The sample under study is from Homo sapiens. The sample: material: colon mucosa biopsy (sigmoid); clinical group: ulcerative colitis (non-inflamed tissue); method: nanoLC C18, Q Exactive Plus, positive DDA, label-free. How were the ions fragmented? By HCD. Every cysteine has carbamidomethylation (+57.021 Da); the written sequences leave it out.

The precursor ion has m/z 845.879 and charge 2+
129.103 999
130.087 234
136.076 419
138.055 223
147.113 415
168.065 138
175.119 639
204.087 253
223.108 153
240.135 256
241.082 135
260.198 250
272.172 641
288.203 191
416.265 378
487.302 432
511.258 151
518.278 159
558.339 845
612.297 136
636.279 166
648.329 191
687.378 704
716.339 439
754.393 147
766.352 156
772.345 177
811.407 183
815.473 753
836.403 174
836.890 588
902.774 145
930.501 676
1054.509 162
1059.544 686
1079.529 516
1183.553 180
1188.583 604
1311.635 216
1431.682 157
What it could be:
  GSDNEEEDKEAAQLR (high)
Modified residues: none
Formula: C66H107N21O31
Theoretical neutral mass: 1689.7442 Da
Share of listed intensity explained: 46%
Bonds covered: 11 of 14
Protein: Elongation factor 1-delta (EEF1D, P29692)
Location: 161-175
Neutral mass: 1689.743 Da
Fragment assignments: 175.119 = y1 +R; 288.203 = y2 +L; 416.265 = y3 +Q; 487.302 = y4 +A; 558.339 = y5 +A; 687.378 = y6 +E; 815.473 = y7 +K; 930.501 = y8 +D; 1059.544 = y9 +E; 1188.583 = y10 +E; 1431.682 = y12 +NE; 716.339 = y12^2